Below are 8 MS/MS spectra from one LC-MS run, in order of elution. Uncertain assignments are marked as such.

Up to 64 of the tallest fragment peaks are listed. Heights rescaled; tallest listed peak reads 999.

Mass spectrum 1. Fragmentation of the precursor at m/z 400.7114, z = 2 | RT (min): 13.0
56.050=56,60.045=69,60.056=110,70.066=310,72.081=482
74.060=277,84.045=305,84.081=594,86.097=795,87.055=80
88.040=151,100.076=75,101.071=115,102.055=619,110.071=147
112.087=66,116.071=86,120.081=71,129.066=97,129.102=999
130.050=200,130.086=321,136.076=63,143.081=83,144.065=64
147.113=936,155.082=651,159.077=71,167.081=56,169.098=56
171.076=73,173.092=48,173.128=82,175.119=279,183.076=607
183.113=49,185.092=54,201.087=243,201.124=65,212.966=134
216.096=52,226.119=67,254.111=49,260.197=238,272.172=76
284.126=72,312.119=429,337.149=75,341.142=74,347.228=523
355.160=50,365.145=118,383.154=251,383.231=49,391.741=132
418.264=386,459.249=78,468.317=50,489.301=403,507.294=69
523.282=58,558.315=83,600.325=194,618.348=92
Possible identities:
* EAE[Dehydrated]AASIK - 0.85
* anything else - 0.15
Calculated mass: 799.4076 Da
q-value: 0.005
Precursor neutral mass: 799.408 Da
Residues whose order the peaks leave open: E1-A2
Fragment matches: 60.045 (imm(S)) | 84.045 (imm(E-H2O)) | 84.081 (imm(K-NH3)) | 86.097 (imm(L/I)) | 102.055 (a1+) | 129.102 (y1-H2O+) | 130.086 (y1-NH3+) | 143.081 (int(AA)) | 147.113 (y1+) | 159.077 (int(AS)) | 173.092 (a2+) | 183.076 (b2-H2O+) | 201.087 (b2+) | 201.124 (y4-NH3++) | 254.111 (int(AE[Dehydrated]A)) | 260.197 (y2+) | 284.126 (a3+) | 312.119 (b3+) | 341.142 (int(E[Dehydrated]AAS)) | 347.228 (y3+) | 355.160 (a4+) | 365.145 (b4-H2O+) | 383.154 (b4+) | 418.264 (y4+) | 489.301 (y5+) | 600.325 (y6+)

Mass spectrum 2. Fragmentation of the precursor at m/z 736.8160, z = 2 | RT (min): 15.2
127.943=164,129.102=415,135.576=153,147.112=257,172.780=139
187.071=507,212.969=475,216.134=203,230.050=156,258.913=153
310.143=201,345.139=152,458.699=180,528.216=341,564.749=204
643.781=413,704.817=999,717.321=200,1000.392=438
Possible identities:
* GEASKEDIDM[Oxidation]AM[Dioxidation]K - 0.90
Calculated mass: 1471.6171 Da
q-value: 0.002
Precursor neutral mass: 1471.617 Da
Residues whose order the peaks leave open: G1-E2, A3-S4, E6-D9, M10-A11
Fragment matches: 129.102 (y1-H2O+) | 147.112 (y1+) | 187.071 (b2+) | 216.134 (int(SK)) | 310.143 (y2+) | 345.139 (b4+) | 528.216 (y4+) | 564.749 (y9++) | 643.781 (y11++) | 704.817 (prec-CH4SO++) | 1000.392 (y8+)

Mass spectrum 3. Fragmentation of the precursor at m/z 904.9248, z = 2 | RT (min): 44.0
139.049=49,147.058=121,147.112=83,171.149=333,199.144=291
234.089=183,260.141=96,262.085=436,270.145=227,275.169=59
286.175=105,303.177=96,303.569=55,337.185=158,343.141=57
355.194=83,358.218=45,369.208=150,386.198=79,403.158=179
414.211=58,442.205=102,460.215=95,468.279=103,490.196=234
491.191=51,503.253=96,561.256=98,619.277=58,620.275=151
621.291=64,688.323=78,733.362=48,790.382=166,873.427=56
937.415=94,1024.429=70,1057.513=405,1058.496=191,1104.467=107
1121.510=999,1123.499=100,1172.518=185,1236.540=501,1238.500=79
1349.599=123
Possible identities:
* VVSC[Propionamide]IDPSM[Oxidation]GLSEEQK - 0.99
Calculated mass: 1807.8332 Da
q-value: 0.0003
Precursor neutral mass: 1807.835 Da
Residues whose order the peaks leave open: P7-S8, S12-E14
Fragment matches: 147.112 (y1+) | 171.149 (a2+) | 199.144 (b2+) | 234.089 (int(SC[Propionamide]-CO)) | 262.085 (int(SC[Propionamide])) | 275.169 (y2+) | 286.175 (b3+) | 386.198 (y3-H2O+) | 403.158 (int(C[Propionamide]ID)) | 442.205 (b4-H2O+) | 460.215 (b4+) | 490.196 (int(SC[Propionamide]ID)) | 561.256 (y10++) | 620.275 (y5+) | 688.323 (b6+) | 733.362 (y6+) | 790.382 (y7+) | 873.427 (y8-CH4SO+) | 937.415 (y8+) | 1057.513 (y10-CH4SO+) | 1104.467 (y10-NH3+) | 1121.510 (y10+) | 1236.540 (y11+) | 1349.599 (y12+)

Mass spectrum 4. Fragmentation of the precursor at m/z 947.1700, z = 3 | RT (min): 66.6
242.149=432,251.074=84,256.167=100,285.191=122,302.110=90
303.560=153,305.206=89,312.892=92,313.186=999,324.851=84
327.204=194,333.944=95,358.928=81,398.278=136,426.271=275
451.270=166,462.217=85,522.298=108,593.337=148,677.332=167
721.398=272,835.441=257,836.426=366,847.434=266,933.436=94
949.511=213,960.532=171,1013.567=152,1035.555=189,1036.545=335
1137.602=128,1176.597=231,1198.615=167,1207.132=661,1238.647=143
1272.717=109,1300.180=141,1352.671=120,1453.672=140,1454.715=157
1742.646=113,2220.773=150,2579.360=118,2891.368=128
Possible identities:
* AAVAIPNRPPDAVLTDTTSLN[Deamidated]QAALYR - 0.95
Calculated mass: 2838.4876 Da
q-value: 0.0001
Precursor neutral mass: 2838.488 Da
Residues whose order the peaks leave open: A1-V3, P6-V13, L25-R27
Fragment matches: 242.149 (b3+) | 256.167 (int(AAL)) | 285.191 (a4+) | 313.186 (b4+) | 398.278 (a5+) | 426.271 (b5+) | 451.270 (y3+) | 522.298 (y4+) | 593.337 (y5+) | 677.332 (y12++) | 721.398 (y6+) | 836.426 (y7+) | 949.511 (y8+) | 1036.545 (y9+) | 1137.602 (y10+) | 1198.615 (y22-H2O++) | 1238.647 (y11+) | 1272.717 (b13+) | 1454.715 (y13+)

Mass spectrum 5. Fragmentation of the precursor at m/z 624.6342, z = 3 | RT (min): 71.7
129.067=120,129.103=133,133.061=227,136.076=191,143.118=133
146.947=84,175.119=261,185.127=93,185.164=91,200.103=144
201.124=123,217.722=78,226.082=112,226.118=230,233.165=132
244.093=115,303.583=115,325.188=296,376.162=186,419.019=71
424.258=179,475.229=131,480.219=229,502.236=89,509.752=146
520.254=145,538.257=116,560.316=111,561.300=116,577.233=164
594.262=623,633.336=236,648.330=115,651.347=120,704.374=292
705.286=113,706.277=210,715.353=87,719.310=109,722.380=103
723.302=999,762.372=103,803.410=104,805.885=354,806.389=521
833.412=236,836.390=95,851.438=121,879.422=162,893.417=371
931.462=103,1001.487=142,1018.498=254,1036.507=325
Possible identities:
* ESLAHLAEQGLENSW[Dioxidation]R - 0.90
Calculated mass: 1870.8810 Da
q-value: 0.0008
Precursor neutral mass: 1870.881 Da
Residues whose order the peaks leave open: E1-H5, S14-W15
Fragment matches: 175.119 (y1+) | 185.127 (int(LA)) | 201.124 (int(SL)) | 226.082 (int(EN-H2O)) | 244.093 (int(EN)) | 376.162 (y2-NH3+) | 480.219 (y3+) | 502.236 (y8-H2O++) | 509.752 (b10-H2O++) | 520.254 (b5-H2O+) | 538.257 (b5+) | 577.233 (y4-NH3+) | 594.262 (y4+) | 633.336 (b6-H2O+) | 651.347 (b6+) | 704.374 (b7-H2O+) | 705.286 (y5-H2O+) | 706.277 (y5-NH3+) | 722.380 (b7+) | 723.302 (y5+) | 833.412 (b8-H2O+) | 836.390 (y6+) | 851.438 (b8+) | 893.417 (y7+) | 1018.498 (b10-H2O+) | 1036.507 (b10+)

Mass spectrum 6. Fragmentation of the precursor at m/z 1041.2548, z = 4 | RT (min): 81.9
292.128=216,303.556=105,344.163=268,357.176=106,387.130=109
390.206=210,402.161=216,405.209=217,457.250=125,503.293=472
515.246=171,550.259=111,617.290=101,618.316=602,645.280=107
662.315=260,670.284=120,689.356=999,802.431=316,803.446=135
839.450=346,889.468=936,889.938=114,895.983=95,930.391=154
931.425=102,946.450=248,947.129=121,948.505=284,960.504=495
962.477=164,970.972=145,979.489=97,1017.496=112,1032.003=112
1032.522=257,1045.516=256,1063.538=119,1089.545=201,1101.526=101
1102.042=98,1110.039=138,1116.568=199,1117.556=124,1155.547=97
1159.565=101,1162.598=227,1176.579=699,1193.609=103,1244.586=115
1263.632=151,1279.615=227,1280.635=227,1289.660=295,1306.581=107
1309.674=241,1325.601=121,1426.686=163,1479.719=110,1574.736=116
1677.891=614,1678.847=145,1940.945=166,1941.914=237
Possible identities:
* ASNEIFPSLDKNYQVAYPDC[Propionamide]SPVM[Oxidation]ILSEASLADLNTR selected as M+3 - 0.60
* ASNEIFPSLDKNYQ[Deamidated]VAYPDC[Propionamide]SPVM[Oxidation]ILSEASLADLNTR selected as M+2 - 0.15
* ASNEIFPSLDKN[Deamidated]YQVAYPDC[Propionamide]SPVM[Oxidation]ILSEASLADLNTR selected as M+2 - 0.10
* anything else - 0.15
Deamidation and a 13C precursor both add about 1 Da.
Precursor neutral mass: 4160.990 Da (M+3 peak)
Fragment matches for the leading candidate: 292.128 (int(YQ)) | 344.163 (int(PVM[Oxidation])) | 357.176 (int(NEI)) | 387.130 (int(PDC[Propionamide])) | 390.206 (y3+) | 402.161 (b4+) | 457.250 (int(PVM[Oxidation]I)) | 503.293 (y4+) | 515.246 (b5+) | 618.316 (y5+) | 645.280 (b6-NH3+) | 662.315 (b6+) | 670.284 (int(PDC[Propionamide]SPV)) | 689.356 (y6+) | 802.431 (y7+) | 889.468 (y8+) | 960.504 (y9+) | 962.477 (b17-NH3++) | 970.972 (b17++) | 1089.545 (y10+) | 1101.526 (y20-NH3++) | 1110.039 (y20++) | 1159.565 (y11-NH3+) | 1176.579 (y11+) | 1289.660 (y12+) | 1426.686 (b25-H2O++) | 1479.719 (b13+) | 1940.945 (b17+)

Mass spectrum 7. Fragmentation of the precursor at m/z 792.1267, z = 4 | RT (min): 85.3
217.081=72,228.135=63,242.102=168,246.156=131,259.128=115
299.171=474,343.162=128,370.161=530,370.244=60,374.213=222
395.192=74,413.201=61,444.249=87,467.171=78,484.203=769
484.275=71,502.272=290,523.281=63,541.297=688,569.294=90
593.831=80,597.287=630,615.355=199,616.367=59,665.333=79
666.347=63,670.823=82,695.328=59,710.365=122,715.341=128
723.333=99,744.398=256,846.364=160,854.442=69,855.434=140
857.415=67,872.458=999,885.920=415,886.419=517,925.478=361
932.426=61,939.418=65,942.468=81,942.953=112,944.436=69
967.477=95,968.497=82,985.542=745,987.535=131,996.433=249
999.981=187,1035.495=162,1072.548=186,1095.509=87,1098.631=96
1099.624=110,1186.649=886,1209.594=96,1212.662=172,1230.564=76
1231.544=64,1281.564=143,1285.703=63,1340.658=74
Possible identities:
* ALIDM[Oxidation]YSEGVADLGEMIMHFPLC[Propionamide]PPAEK selected as M+1 - 0.99
Calculated mass: 3163.4738 Da
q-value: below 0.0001
Precursor neutral mass: 3164.478 Da (M+1 peak)
Residues whose order the peaks leave open: A1-Y6, S7-E8, E15-I17, P21-L22, P25-K28
Fragment matches: 228.135 (int(GVA)) | 259.128 (y2-NH3+) | 343.162 (int(GVAD)) | 395.192 (int(PPAE)) | 444.249 (y4+) | 523.281 (y5-H2O+) | 541.297 (y5+) | 670.823 (y11++) | 715.341 (y6+) | 723.333 (b6+) | 857.415 (y14++) | 885.920 (y15++) | 886.419 (y15++ M+1) | 925.478 (y8+) | 939.418 (b8+) | 942.468 (y16++) | 996.433 (b9+) | 999.981 (y17++) | 1035.495 (y18++) | 1072.548 (y9+) | 1095.509 (b10+) | 1209.594 (y10+) | 1281.564 (b12+) | 1340.658 (y11+)

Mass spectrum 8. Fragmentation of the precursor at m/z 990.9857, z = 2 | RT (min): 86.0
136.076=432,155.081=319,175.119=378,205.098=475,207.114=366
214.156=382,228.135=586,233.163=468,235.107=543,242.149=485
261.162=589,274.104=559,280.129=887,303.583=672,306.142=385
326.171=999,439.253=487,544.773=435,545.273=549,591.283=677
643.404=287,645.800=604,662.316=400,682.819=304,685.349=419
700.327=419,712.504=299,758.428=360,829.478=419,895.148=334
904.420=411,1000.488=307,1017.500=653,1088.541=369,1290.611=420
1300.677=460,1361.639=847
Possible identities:
* AYAGDIANQLASDAVQIFGG - 0.99
Calculated mass: 1979.9589 Da
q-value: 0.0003
Precursor neutral mass: 1979.957 Da
Residues whose order the peaks leave open: A1-Y2, G4-I6, N8-Q9, S12-D13, V15-I17, F18-G20
Fragment matches: 136.076 (imm(Y)) | 207.114 (a2+) | 235.107 (b2+) | 274.104 (int(ASD)) | 280.129 (y3+) | 306.142 (b3+) | 591.283 (b6+) | 662.316 (b7+) | 904.420 (b9+) | 1000.488 (b10-NH3+) | 1017.500 (b10+) | 1088.541 (b11+) | 1290.611 (b13+) | 1361.639 (b14+)

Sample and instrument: Sample species: Bos taurus. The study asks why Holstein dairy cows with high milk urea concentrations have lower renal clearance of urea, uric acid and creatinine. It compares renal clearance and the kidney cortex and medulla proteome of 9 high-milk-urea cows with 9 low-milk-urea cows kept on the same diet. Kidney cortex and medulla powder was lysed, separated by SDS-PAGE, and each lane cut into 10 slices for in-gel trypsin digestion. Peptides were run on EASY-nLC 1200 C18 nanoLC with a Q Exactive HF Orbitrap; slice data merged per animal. The sample: strain: German Holstein; material: kidney cortex and medulla; medium: total mixed ration, 15% crude protein. Protease for the digest: trypsin. MS/MS acquired on Q Exactive HF.